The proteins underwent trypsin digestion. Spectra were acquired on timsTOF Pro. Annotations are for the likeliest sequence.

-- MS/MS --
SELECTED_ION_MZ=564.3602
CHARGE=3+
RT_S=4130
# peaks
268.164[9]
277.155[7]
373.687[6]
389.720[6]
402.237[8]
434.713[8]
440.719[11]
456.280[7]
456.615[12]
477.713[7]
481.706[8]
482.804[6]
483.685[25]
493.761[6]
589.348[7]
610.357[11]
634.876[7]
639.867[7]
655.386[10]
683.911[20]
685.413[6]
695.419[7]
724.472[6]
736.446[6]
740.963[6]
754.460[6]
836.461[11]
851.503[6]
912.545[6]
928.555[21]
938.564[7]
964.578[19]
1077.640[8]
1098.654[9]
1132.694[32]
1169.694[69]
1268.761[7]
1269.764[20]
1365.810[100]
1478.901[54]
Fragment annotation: 402.237 y4; 928.555 y9; 1098.654 y11 +GL; 1169.694 y12 +A; 1268.761 y13 +V; 634.876 y13 2+; 1365.810 y14 +P; 1478.901 y15 +I; 268.164 int. PVA
Putative peptide: IVIPVAGLGTRVLPASK (confidence 90%)
PTMs: none; Molecular formula: C78H139N21O20; Calculated monoisotopic mass: 1690.0505 Da; Mass error: +4.9 ppm; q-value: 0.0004; Neutral mass: 1690.059 Da